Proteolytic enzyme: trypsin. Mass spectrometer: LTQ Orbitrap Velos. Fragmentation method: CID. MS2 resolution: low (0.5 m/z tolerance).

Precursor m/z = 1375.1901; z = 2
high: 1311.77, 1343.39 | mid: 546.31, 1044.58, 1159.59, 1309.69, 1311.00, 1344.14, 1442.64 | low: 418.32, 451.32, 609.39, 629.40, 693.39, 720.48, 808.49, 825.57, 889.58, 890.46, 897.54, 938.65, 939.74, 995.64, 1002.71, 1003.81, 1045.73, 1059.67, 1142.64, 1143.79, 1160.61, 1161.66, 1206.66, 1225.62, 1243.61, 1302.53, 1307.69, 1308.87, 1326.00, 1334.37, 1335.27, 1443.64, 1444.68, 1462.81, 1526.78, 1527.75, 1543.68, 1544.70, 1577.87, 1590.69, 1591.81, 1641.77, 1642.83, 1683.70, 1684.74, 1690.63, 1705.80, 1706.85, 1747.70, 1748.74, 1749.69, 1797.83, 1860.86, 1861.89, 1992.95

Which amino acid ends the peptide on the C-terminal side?
K, lysine.

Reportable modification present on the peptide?
Yes; an iTRAQ 8-plex tag on the N-terminus, oxidation on M3, oxidation on M8, carbamidomethylation on C15 and an iTRAQ 8-plex tag on K19.

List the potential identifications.
  (+304.21)-LQM(+15.99)PVLGM(+15.99)TPADDFC(+57.02)QGTK(+304.21)	firm

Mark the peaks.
{"b1": 418.32, "y1": 451.32, "b2": 546.31, "y3": 609.39, "b3": 693.39, "y4-17": 720.48, "b5": 889.58, "b5 iso1": 890.46, "y5": 897.54, "b6": 1002.71, "b6 iso1": 1003.81, "y6": 1044.58, "y6 iso1": 1045.73, "b7": 1059.67, "y7-17": 1142.64, "y7-17 iso1": 1143.79, "y7": 1159.59, "y7 iso1": 1160.61, "b8": 1206.66, "b9": 1307.69, "b9 iso1": 1308.87, "y10": 1442.64, "y10 iso1": 1443.64, "y11-17": 1526.78, "y11-17 iso1": 1527.75, "y11": 1543.68, "y11 iso1": 1544.70, "b12": 1590.69, "b12 iso1": 1591.81, "y12": 1690.63, "b13": 1705.80, "b13 iso1": 1706.85, "y13": 1747.70, "y13 iso1": 1748.74, "y14": 1860.86, "y14 iso1": 1861.89}

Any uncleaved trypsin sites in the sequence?
None present.

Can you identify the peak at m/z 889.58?
At m/z 889.58 the ion is b5, which denotes the first 5 residues (LQMPV), charge 1+.

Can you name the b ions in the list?
b1, b2, b3, b5, b6, b7, b8, b9, b12 and b13.

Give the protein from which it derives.
Dihydropyrimidinase-related protein 4 (Dpysl4, Q62951, Rattus norvegicus), residues 68 to 86.